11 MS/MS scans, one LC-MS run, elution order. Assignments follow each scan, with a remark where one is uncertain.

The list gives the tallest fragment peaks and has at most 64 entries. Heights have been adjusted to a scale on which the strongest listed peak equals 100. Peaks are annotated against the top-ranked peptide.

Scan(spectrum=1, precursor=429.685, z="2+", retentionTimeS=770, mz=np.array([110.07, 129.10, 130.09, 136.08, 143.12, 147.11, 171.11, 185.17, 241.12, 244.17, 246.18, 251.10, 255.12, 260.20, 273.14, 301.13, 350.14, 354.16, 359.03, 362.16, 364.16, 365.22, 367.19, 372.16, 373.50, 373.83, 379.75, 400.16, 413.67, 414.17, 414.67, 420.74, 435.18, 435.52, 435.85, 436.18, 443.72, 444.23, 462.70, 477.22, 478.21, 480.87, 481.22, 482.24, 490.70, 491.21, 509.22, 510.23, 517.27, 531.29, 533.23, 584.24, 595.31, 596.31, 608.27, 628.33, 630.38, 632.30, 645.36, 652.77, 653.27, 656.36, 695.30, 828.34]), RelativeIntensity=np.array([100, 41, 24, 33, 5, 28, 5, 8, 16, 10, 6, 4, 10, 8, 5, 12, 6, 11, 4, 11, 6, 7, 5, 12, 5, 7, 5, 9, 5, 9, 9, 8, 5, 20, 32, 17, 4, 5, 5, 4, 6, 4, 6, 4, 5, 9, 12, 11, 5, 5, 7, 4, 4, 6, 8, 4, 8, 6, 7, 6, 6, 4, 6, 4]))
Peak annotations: y4 477.22, y5 +M 608.27, y6 +S 695.30, b2 +YS 251.10, imm. Y 136.08
Leading candidate: YSMC[+71.0371]GAR (tentative, 40%)
Precursor neutral mass: 857.355 Da

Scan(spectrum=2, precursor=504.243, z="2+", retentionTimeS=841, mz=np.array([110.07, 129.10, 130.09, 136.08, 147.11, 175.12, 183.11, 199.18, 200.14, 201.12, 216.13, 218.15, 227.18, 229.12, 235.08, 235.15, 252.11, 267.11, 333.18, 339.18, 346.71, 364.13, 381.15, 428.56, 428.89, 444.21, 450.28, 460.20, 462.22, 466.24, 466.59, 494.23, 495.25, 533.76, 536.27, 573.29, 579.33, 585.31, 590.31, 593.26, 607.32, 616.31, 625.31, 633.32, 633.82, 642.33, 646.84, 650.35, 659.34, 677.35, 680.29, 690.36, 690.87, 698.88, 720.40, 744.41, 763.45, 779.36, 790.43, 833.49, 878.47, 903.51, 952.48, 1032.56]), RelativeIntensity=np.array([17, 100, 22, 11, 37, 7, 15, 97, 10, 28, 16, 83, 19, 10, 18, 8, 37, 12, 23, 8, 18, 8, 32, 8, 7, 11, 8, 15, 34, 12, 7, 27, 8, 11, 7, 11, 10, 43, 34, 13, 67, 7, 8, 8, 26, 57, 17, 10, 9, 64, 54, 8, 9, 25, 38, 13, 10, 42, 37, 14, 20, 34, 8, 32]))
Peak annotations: y1 +K 147.11, y3 +GE 333.18, y4 +E 462.22, y5 +M 593.26, y6 +S 680.29, y7 +V 779.36, b2 +EV 229.12, y1-H2O 129.10, y1-NH3 130.09, y4-H2O 444.21, a2 201.12
Leading candidate: EVVSMEGEK (good, 95%)
Source protein: DNA gyrase subunit B (gyrB, F0RGC0); Protein's organism: Cellulophaga lytica; Precursor neutral mass: 1006.471 Da
Probable co-eluting peptide: LINHEILSKEDAK [z=3] - y2 218.15, b2 227.18, b5 607.32, y6 677.35, b6 720.40, y7 790.43, b7 833.49, y8 903.51, y9 1032.56

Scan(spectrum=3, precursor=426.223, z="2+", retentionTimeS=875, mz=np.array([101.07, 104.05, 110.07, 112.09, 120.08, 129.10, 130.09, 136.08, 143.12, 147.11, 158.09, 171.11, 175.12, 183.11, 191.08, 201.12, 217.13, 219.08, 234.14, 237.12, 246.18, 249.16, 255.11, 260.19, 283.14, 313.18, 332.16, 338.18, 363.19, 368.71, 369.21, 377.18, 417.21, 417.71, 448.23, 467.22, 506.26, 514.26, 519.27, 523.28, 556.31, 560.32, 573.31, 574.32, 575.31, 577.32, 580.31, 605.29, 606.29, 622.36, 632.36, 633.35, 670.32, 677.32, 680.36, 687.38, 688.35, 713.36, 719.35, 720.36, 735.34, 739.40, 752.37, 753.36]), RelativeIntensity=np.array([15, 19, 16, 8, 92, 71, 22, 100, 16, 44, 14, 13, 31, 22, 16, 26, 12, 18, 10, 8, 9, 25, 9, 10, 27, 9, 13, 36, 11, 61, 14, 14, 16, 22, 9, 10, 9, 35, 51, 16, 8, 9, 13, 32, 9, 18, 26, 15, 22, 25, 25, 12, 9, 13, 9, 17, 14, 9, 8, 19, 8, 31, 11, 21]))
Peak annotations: y1 +R 175.12, y5 574.32, y6++ +Y 369.21, b3 +NYV 377.18, b5 +TQ 606.29, b6 +A 677.32, y1-NH3 158.09, y6-NH3 720.36, precursor-H2O++ 417.21, precursor-NH3++ 417.71, imm. Q 101.07, imm. R-NH3 112.09, imm. Y 136.08
Leading candidate: NYVTQAR (tentative, 45%)
Precursor neutral mass: 850.431 Da

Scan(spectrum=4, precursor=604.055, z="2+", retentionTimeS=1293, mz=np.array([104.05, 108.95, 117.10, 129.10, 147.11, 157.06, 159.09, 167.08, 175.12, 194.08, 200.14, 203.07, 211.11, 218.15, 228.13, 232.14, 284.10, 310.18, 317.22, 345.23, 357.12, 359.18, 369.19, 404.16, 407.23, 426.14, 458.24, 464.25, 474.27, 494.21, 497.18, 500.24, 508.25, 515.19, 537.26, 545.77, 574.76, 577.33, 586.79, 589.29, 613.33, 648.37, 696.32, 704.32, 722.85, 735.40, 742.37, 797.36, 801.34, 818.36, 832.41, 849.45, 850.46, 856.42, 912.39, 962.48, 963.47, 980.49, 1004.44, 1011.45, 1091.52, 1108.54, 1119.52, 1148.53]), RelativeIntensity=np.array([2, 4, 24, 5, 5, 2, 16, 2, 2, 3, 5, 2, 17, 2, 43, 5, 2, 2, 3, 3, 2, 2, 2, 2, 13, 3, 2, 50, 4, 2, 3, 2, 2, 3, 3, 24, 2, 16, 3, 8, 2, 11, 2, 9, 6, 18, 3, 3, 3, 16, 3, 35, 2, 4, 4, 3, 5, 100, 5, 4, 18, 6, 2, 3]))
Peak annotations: none made
Leading candidate: unassigned
Precursor neutral mass: 1206.095 Da
Part of the spectrum fits: VQMNSAIGPYK [z=2] - y1 147.11, b2 228.13, y2 310.18, b3 359.18, y3 407.23, y4 464.25, y5 577.33, y6 648.37, y7 735.40, y8 849.45, y9 980.49, y10 1108.54

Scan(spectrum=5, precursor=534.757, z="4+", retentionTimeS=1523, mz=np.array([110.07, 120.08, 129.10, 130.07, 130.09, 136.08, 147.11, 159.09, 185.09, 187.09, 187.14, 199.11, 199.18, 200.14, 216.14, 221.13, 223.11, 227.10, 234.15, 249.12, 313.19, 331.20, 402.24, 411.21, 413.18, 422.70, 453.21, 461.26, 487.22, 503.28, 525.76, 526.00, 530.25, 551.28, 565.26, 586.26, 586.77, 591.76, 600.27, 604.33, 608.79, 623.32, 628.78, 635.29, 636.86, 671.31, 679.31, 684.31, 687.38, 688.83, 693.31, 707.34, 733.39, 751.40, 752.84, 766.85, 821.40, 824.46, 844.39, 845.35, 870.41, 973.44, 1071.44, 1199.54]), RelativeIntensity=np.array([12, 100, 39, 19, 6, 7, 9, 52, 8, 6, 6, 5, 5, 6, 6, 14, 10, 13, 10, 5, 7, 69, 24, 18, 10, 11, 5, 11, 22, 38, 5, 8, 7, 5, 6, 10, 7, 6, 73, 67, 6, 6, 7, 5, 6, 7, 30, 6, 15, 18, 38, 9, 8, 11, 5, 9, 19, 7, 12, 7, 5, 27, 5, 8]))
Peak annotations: none made
Leading candidate: unassigned
Precursor neutral mass: 2134.999 Da

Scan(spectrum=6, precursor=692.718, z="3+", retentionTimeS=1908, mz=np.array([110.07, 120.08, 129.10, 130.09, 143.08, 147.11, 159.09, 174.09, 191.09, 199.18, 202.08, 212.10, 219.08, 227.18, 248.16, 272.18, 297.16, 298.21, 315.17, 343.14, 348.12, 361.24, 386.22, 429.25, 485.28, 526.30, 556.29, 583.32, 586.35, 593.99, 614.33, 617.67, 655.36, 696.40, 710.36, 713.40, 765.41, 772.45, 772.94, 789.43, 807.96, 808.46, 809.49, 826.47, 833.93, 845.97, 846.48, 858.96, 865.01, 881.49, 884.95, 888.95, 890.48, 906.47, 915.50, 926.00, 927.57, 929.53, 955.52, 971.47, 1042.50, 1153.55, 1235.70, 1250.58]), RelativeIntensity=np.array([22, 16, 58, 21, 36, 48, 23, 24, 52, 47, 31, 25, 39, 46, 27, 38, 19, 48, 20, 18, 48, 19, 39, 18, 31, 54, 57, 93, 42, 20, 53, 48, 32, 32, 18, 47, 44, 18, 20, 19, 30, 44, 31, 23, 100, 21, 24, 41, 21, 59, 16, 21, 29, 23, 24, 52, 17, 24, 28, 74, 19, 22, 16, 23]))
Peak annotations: y1 +K 147.11, y3 +TI 361.24, y10 1235.70, y13++ +NDI 789.43, y14++ +L 845.97, y15++ +A 881.49, b2 +NS 202.08, b3 +I 315.17, y1-H2O 129.10, y1-NH3 130.09, y16-NH3++ 929.53, b3-H2O 297.16, a2 174.09, imm. F 120.08, y14++ iso1 846.48
Leading candidate: NSIALNDITQKQEFITIK (good, 90%)
Source protein: Ergothioneine biosynthesis protein EgtB (Celly_3135, F0RDZ7); Protein's organism: Cellulophaga lytica; Precursor neutral mass: 2075.132 Da
Probable co-eluting peptide: SMEIAAAGGHNIILIGPPGAGK [z=3] - b2 219.08, b3 348.12, y5 429.25, y6 526.30, y7 583.32, y8 696.40, y9 809.49

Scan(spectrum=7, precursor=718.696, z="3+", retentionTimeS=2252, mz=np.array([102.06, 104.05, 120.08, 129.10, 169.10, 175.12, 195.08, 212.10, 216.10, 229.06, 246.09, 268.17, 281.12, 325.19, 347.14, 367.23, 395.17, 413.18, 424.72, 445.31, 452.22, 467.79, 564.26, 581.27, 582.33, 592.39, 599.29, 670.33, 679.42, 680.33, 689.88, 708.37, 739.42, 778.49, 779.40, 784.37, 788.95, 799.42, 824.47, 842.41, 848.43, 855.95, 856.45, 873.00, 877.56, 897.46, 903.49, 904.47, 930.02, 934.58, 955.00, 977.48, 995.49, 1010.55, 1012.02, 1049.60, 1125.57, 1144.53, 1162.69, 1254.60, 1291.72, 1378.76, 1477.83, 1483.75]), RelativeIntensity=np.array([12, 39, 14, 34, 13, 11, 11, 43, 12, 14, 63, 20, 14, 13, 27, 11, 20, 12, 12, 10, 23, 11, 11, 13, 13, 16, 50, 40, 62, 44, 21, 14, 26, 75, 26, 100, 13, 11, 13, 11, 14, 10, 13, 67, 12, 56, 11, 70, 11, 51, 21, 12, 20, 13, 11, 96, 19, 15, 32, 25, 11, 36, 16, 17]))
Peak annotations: none made
Leading candidate: unidentified
Precursor neutral mass: 2153.066 Da

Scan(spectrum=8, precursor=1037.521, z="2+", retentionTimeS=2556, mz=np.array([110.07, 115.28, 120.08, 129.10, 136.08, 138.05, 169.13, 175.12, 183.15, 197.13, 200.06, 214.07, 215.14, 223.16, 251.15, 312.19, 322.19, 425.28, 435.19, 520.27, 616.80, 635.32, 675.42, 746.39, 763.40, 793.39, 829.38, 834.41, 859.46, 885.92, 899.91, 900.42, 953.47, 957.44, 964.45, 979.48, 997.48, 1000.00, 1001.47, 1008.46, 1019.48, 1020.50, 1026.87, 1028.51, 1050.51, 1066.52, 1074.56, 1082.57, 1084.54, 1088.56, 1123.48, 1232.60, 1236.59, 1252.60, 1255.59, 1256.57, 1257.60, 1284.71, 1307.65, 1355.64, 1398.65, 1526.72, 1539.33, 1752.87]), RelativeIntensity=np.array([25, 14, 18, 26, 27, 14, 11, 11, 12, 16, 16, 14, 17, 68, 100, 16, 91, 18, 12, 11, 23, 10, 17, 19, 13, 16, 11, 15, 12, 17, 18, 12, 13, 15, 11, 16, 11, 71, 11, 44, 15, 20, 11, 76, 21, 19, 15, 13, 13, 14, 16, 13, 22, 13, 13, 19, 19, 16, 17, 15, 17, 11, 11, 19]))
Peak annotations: none made
Leading candidate: not identified
Precursor neutral mass: 2073.027 Da

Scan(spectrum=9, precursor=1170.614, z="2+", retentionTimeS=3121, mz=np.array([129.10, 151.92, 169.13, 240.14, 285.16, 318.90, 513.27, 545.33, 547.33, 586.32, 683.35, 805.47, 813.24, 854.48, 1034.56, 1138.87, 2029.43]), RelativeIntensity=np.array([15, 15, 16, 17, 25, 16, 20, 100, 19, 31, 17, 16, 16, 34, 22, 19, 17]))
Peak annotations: none made
Leading candidate: none found
Precursor neutral mass: 2339.213 Da

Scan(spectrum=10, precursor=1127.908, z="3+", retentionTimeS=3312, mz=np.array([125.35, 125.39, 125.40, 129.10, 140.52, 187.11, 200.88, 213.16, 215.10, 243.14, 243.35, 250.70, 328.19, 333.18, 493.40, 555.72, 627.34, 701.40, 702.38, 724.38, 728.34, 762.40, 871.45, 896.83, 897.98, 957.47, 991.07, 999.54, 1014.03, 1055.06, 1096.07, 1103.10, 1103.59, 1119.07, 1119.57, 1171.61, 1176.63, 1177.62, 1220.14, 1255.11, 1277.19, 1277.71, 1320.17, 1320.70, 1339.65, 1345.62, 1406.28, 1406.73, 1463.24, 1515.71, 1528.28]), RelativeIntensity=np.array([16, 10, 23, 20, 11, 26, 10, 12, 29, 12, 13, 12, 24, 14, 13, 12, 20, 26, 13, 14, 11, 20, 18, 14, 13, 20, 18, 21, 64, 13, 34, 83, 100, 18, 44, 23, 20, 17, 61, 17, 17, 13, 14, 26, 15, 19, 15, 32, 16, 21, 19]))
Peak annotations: y7 701.40, y12 1171.61, y21++ 1103.10, y22++ +F 1176.63, y23++ +S 1220.14, y28++ 1463.24, b2 +DV 215.10, b3 +L 328.19, y1-H2O 129.10, a2 187.11
Leading candidate: DVLENGDSISFPQSVISFFKGDLGQPVGGFPK (good, 90%)
Source protein: Pyruvate carboxylase (Celly_0558, F0RAK0); Protein's organism: Cellulophaga lytica; Precursor neutral mass: 3380.702 Da

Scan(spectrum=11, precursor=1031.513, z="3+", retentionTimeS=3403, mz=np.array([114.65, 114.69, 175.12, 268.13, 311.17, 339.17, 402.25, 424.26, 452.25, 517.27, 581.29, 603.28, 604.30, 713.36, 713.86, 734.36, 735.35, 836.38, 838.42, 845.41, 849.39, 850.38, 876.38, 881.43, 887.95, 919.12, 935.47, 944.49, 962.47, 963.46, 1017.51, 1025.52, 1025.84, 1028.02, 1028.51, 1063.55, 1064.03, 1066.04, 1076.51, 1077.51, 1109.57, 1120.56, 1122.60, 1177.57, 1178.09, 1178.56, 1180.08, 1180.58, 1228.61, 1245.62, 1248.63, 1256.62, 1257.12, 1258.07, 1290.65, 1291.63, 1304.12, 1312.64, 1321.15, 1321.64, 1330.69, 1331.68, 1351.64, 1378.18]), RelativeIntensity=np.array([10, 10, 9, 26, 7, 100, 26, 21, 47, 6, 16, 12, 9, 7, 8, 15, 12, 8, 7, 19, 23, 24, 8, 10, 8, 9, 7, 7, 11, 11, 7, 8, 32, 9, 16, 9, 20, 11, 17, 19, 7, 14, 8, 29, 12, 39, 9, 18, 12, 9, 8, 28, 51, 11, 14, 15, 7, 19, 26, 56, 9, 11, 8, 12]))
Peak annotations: none made
Leading candidate: no reliable match
Precursor neutral mass: 3091.517 Da

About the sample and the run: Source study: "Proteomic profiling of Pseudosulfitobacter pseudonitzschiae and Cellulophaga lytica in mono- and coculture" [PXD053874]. Species in the dataset: Cellulophaga lytica and Pseudosulfitobacter pseudonitzschiae. Sample details: material: cells from agar colonies; medium: RMAR agar (1.2% agar). Proteolytic enzyme: trypsin. MS2 spectra: HCD, acquired on Orbitrap Exploris 480.